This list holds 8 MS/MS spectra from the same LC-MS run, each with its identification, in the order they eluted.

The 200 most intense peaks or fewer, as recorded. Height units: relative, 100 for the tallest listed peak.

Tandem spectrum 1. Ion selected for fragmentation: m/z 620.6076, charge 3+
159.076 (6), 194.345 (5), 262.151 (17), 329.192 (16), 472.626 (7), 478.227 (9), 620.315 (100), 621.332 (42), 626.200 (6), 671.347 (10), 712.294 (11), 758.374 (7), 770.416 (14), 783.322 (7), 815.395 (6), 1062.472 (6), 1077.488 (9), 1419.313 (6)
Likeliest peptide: KDLNESAGFDASM(ox)TDSR
Confidence: good
Precursor mass error: +0.3 ppm
From protein: non-specific serine/threonine protein kinase (LOC104238881, A0A1U7XHZ6)
Assignments: 159.076 -> internal SA, 262.151 -> y2, 478.227 -> y4, 712.294 -> y6, 758.374 -> b7, 783.322 -> y7, 815.395 -> b8, 1077.488 -> b10

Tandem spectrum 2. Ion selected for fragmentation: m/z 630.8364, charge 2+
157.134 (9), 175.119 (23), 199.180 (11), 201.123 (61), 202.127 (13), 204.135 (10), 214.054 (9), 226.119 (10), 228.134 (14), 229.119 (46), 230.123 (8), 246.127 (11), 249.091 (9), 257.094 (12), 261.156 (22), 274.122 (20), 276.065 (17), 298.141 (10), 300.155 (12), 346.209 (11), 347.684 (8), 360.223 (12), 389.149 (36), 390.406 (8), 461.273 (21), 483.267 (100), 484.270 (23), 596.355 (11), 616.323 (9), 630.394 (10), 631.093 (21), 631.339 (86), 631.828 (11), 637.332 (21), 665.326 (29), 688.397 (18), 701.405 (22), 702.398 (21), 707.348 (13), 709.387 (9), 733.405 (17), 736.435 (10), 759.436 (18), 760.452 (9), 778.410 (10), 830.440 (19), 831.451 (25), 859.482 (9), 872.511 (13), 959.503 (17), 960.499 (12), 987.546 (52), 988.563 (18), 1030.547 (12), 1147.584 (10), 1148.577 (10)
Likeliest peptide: LC(cam)DLANITVNK
Confidence: firm
Precursor mass error: +3.1 ppm
Assignments: 246.127 -> a2, 261.156 -> y2, 274.122 -> b2, 300.155 -> internal DLA, 360.223 -> y3, 389.149 -> b3, 461.273 -> y4, 688.397 -> y6, 759.436 -> y7, 872.511 -> y8, 987.546 -> y9, 1147.584 -> y10

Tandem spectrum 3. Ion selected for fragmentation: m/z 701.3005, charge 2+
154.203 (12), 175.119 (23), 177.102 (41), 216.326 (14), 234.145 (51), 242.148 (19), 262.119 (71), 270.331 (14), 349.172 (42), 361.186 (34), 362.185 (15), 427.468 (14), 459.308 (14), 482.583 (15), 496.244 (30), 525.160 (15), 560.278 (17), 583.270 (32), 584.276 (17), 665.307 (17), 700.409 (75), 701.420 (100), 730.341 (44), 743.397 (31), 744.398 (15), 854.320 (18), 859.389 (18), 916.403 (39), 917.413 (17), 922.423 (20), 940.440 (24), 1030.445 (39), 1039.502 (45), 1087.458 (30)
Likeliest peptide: (ac)-ASNGNGEFSFDSK
Confidence: firm
Precursor mass error: +1.4 ppm
From protein: phosphoenolpyruvate carboxykinase (ATP) (LOC104235885, A0A1U7XED9)
Assignments: 234.145 -> y2, 349.172 -> y3, 496.244 -> y4, 583.270 -> y5, 584.276 -> y5 isotope, 730.341 -> y6, 859.389 -> y7, 916.403 -> y8, 917.413 -> y8 isotope, 1030.445 -> y9, 1087.458 -> y10

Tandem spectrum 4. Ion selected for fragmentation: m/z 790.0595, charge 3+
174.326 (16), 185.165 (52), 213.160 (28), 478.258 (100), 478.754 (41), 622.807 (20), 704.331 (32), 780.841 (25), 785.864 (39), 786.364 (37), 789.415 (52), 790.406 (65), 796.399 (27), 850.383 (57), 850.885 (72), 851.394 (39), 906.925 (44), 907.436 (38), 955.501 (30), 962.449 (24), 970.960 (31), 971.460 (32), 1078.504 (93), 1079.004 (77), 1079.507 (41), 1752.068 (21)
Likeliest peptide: VLSQQIEYYSSDPNADRINR
Confidence: good
Precursor mass error: +4.7 ppm
Assignments: 185.165 -> a2, 213.160 -> b2, 478.258 -> y8++, 622.807 -> y11++, 704.331 -> y12++, 785.864 -> y13++, 786.364 -> y13++ isotope, 850.383 -> y14++, 850.885 -> y14++ isotope, 851.394 -> y14++ 2nd isotope, 906.925 -> y15++, 955.501 -> y8, 962.449 -> y16-NH3++, 970.960 -> y16++, 971.460 -> y16++ isotope, 1078.504 -> y18++, 1079.004 -> y18++ isotope, 1079.507 -> y18++ 2nd isotope

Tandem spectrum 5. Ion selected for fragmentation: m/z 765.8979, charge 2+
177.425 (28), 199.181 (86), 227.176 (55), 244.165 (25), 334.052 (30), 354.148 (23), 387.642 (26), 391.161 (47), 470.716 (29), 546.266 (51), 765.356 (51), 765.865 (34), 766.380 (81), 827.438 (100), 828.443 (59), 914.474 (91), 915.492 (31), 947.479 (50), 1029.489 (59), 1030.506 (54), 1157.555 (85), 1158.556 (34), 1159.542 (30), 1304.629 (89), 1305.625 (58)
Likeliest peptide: LIFGADSPAIQENR
Confidence: good
Precursor mass error: -1.7 ppm
From protein: Aspartate aminotransferase (LOC107800998, A0A1S4ASM7)
Assignments: 199.181 -> a2, 227.176 -> b2, 391.161 -> internal FGAD, 546.266 -> y4, 827.438 -> y7, 828.443 -> y7 isotope, 914.474 -> y8, 1029.489 -> y9, 1157.555 -> y11, 1158.556 -> y11 isotope, 1304.629 -> y12, 1305.625 -> y12 isotope

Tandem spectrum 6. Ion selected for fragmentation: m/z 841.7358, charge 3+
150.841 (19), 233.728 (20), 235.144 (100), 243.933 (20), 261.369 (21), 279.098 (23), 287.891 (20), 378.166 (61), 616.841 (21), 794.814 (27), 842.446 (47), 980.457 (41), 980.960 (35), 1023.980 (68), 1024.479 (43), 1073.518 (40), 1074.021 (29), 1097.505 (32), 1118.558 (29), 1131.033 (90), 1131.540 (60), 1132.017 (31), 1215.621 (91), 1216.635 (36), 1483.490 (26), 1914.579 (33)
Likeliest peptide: VYDVSSYLDEHPGGDDVVLSATGK
Confidence: good
Precursor mass error: +1.7 ppm
From protein: Cytochrome b5 (LOC107807722, A0A1S4BFP2)
Assignments: 235.144 -> a2, 279.098 -> internal YD, 378.166 -> b3, 1023.980 -> y20++, 1024.479 -> y20++ isotope, 1073.518 -> y21++, 1074.021 -> y21++ isotope, 1118.558 -> y12, 1131.033 -> y22++, 1131.540 -> y22++ isotope, 1215.621 -> y13, 1216.635 -> y13 isotope

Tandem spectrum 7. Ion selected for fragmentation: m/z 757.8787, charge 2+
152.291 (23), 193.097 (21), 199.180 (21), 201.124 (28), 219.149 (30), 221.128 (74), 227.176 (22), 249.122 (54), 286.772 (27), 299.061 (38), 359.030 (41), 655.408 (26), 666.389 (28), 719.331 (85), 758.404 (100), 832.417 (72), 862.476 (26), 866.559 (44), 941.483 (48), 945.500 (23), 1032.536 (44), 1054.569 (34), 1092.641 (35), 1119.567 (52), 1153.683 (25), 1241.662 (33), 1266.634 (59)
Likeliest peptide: TFFSSLLGDDIGSR
Confidence: good
Precursor mass error: +1.0 ppm
Assignments: 199.180 -> internal LL-CO, 201.124 -> internal SL, 221.128 -> a2, 227.176 -> internal LL, 249.122 -> b2, 719.331 -> y7, 832.417 -> y8, 945.500 -> y9, 1032.536 -> y10, 1119.567 -> y11, 1266.634 -> y12

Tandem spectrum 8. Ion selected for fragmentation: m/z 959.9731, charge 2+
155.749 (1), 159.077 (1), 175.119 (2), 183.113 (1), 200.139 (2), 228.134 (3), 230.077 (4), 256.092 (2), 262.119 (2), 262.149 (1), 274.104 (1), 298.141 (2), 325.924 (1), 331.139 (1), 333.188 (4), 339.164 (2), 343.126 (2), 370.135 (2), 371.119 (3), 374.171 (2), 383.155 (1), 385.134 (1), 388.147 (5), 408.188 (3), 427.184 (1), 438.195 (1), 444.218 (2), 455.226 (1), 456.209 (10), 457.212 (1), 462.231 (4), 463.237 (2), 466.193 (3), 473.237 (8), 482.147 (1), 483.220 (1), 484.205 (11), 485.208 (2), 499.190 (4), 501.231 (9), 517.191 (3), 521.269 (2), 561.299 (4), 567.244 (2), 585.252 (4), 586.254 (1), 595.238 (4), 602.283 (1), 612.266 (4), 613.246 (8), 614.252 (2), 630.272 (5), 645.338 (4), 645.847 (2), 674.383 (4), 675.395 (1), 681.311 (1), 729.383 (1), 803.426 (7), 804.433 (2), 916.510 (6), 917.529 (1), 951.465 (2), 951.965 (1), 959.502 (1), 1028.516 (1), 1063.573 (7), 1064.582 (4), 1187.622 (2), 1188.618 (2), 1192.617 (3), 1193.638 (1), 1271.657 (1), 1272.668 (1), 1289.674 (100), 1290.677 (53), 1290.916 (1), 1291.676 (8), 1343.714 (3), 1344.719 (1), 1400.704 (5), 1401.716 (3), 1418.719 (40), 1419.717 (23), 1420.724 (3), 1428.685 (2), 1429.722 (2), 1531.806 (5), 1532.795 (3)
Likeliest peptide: GTDNIEPEFLELVEASR
Confidence: firm
Precursor mass error: -0.2 ppm
Assignments: 159.077 -> b2, 175.119 -> y1, 200.139 -> internal NI-CO, 228.134 -> internal NI, 230.077 -> internal DN, 256.092 -> b3-H2O, 262.149 -> y2, 274.104 -> b3, 333.188 -> y3, 370.135 -> b4-H2O, 371.119 -> b4-NH3, 374.171 -> internal PEF, 388.147 -> b4, 444.218 -> y4-H2O, 462.231 -> y4, 463.237 -> y4 isotope, 473.237 -> a5, 483.220 -> b5-H2O, 484.205 -> b5-NH3, 485.208 -> b5-NH3 isotope, 501.231 -> b5, 561.299 -> y5, 612.266 -> b6-H2O, 613.246 -> b6-NH3, 614.252 -> b6-NH3 isotope, 630.272 -> b6, 645.338 -> y11++, 674.383 -> y6, 729.383 -> internal PEFLEL, 803.426 -> y7, 804.433 -> y7 isotope, 916.510 -> y8, 951.465 -> prec-NH3++, 951.965 -> prec-NH3++ isotope, 1063.573 -> y9, 1064.582 -> y9 isotope, 1192.617 -> y10, 1271.657 -> y11-H2O, 1272.668 -> y11-H2O isotope, 1289.674 -> y11, 1290.677 -> y11 isotope, 1291.676 -> y11 2nd isotope, 1400.704 -> y12-H2O, 1401.716 -> y12-H2O isotope, 1418.719 -> y12, 1419.717 -> y12 isotope, 1420.724 -> y12 2nd isotope, 1531.806 -> y13

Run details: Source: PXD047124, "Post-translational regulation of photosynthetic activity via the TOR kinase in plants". Biological source: Nicotiana benthamiana. The sample: material: leaf; treatment: biotin labelling; extract: streptavidin enrichment of biotinylated proteins. Enzyme used for proteolysis: trypsin. Data were collected with HCD fragmentation on Q Exactive.